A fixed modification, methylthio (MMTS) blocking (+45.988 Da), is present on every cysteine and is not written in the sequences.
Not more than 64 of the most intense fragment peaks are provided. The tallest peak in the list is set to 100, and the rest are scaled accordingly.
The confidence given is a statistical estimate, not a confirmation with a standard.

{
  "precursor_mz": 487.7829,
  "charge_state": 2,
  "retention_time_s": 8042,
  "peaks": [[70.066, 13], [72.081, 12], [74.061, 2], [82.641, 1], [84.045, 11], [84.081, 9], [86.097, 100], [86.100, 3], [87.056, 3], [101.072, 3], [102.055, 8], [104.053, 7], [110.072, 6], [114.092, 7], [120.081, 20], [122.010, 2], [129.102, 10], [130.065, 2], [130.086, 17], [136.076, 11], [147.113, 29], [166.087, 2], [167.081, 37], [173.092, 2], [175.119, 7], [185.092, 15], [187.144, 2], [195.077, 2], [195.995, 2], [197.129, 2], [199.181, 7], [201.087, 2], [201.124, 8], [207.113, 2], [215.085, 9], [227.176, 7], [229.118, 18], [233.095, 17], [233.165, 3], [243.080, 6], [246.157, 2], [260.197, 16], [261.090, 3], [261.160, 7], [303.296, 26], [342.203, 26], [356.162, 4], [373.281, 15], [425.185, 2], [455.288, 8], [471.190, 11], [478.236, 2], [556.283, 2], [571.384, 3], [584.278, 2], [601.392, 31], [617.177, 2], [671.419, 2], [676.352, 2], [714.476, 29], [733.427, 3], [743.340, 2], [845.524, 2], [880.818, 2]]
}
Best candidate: EMLDILIK [very high, 99%]
Molecular formula: C44H79N9O13S
Calculated mass: 973.5518 Da
Precursor mass error: -0.6 ppm
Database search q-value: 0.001
Organism: Mus musculus
Order not fixed by the main ion series: D4-I5
Fragment matches:
- immonium E-H2O, 84.045
- immonium K-NH3, 84.081
- immonium L/I, 86.097
- a(1), 102.055
- immonium M, 104.053
- y(1)-H2O, 129.102
- y(1)-NH3, 130.086
- y(1), 147.113
- internal IL-CO, 199.181
- internal LD-CO, 201.124
- internal IL, 227.176
- internal LD, 229.118
- a(2), 233.095
- b(2)-H2O, 243.080
- y(2), 260.197
- b(2), 261.090
- internal LDI, 342.203
- b(3)-H2O, 356.162
- y(3), 373.281
- internal LDIL, 455.288
- b(4)-H2O, 471.190
- b(5)-H2O, 584.278
- y(5), 601.392
- y(6), 714.476
- y(7), 845.524

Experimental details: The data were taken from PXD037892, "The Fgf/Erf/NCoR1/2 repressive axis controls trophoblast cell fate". Species: Mus musculus. Sample details: strain: TSGFP trophoblast stem cell line; material: trophoblast stem cells; genotype: Tbl1x-3xFlag overexpression; treatment: PD0325901; dose: 3 µM; extract: anti-FLAG co-immunoprecipitation of nuclear extract, on-bead digest; method: Q Exactive HF. The sample was digested using trypsin. The spectra were recorded with HCD fragmentation.